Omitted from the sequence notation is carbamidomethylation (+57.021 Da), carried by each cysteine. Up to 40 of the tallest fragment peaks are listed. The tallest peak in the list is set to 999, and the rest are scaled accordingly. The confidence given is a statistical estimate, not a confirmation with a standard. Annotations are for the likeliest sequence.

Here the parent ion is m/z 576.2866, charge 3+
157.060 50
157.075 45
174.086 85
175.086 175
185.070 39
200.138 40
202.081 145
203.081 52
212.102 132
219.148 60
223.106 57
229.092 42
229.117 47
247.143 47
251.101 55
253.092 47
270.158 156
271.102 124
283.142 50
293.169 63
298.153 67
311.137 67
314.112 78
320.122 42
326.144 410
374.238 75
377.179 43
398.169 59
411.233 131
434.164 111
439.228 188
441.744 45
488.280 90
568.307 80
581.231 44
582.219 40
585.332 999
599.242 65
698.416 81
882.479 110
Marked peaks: 374.238 = y3 +NIK | 488.280 = y4 +N | 585.332 = y5 +P | 293.169 = y5 2+ | 698.416 = y6 +I | 202.081 = b2 +NS | 599.242 = b5 +SYF | 568.307 = y5-NH3 | 271.102 = b3-H2O | 434.164 = b4-H2O | 581.231 = b5-H2O | 582.219 = b5-NH3 | 174.086 = a2 | 212.102 = internal PN | 219.148 = internal FV-CO | 223.106 = internal SY-CO | 229.092 = internal NN | 229.117 = internal VE | 247.143 = internal FV | 251.101 = internal SY | 283.142 = internal YF-CO | 311.137 = internal YF | 326.144 = internal PNN | 398.169 = internal SYF | 439.228 = internal IPNN
Proposed peptide: NSSYFVEW[+15.9949]IPNNIK
Reliability: 40%
Alternatives: something unlisted 60%
Observed mass: 1725.838 Da

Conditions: Proteins were digested with trypsin. Spectra from Q Exactive.